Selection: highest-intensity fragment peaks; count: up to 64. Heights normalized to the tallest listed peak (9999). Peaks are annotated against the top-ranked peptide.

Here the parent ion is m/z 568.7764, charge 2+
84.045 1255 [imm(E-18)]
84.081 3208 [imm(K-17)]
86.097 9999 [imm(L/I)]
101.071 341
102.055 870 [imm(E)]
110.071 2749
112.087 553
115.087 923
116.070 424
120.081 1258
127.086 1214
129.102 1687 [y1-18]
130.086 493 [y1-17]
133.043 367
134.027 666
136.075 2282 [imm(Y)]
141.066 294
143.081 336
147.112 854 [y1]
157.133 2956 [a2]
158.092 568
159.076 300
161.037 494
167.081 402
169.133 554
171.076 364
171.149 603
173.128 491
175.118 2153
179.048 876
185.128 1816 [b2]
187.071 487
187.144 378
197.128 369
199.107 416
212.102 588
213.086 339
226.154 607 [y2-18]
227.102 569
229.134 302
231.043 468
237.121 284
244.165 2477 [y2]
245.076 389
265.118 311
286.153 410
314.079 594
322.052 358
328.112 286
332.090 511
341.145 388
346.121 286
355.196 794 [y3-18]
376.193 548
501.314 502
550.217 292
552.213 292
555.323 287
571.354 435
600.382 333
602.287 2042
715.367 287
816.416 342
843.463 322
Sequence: LAADETYEPK
Match probability: 0.35
Other candidates: -
Precursor neutral mass: 1135.538 Da

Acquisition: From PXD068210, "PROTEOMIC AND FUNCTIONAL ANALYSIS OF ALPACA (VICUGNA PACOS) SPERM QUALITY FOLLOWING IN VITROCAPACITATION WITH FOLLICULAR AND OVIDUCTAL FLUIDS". Source organism: Vicugna pacos. Experimental condition: material: follicular fluid; time: preovulatory (7-9 mm follicles). Proteolysis was carried out with trypsin. Precursors were fragmented using HCD; instrument: Q Exactive.